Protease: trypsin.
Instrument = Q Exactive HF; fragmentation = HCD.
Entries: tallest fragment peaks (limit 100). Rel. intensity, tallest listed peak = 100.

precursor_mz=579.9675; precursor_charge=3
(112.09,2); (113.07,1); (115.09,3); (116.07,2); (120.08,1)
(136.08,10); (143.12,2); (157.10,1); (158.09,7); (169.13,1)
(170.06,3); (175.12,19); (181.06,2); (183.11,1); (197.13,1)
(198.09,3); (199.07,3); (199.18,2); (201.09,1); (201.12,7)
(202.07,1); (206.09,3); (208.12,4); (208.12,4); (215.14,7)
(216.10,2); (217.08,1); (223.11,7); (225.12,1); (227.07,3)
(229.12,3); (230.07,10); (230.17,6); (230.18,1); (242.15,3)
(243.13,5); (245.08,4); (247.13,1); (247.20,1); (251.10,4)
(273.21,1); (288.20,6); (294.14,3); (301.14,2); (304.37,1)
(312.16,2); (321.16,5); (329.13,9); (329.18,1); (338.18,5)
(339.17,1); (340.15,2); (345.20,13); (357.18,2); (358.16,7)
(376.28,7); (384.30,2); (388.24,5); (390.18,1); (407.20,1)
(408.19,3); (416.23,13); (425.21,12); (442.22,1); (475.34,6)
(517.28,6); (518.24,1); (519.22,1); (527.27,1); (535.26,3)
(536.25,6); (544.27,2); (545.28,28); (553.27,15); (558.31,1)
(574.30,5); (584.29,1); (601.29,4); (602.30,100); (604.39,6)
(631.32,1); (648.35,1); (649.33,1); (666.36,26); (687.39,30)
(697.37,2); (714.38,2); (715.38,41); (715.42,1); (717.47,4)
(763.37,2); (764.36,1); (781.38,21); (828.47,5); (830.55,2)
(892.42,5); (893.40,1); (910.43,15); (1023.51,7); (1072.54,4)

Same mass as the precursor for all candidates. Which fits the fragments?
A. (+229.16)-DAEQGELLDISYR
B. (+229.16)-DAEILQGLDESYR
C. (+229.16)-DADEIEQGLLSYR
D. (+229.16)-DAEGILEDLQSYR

Candidate D. Matched b and y ions: 6 for A, 6 for B, 5 for C and 15 for D.

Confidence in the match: high, 99%
Identified fragments:
ion	m/z
b4	602.30
b5	715.38
a5	687.39
b3	545.28
y5	666.36
y6	781.38
y1	175.12
y7	910.43
y4	553.27
b2	416.23
b1	345.20
y3	425.21
imm Y	136.08
y1-17	158.09
y8	1023.51
internal-LE-28	215.14
internal-DL-28	201.12
internal-SY-28	223.11
internal-LED	358.16
y4-17	536.25
a3	517.28
tag ion	230.17
internal-LE	243.13
y2-17	321.16
a2	388.24
y2	338.18
y7-18	892.42
a4	574.30
b6	828.47
b8	1072.54
internal-ED	245.08
internal-SY	251.10
y3-17	408.19
internal-ED-18	227.07
internal-QS-18	198.09
y4-18	535.26
internal-DL	229.12
internal-LQ	242.15
internal-DLQ	357.18
imm R-17	112.09
b5-18	697.37
y6-18	763.37
internal-LED-18	340.15
internal-QS	216.10
y7-17	893.40
b4-18	584.29
internal-LQS	329.18
internal-AE	201.09
internal-LE-18	225.12
internal-ED-28	217.08
y3-18	407.20
y5-17	649.33
y5-18	648.35
b3-18	527.27
y6-17	764.36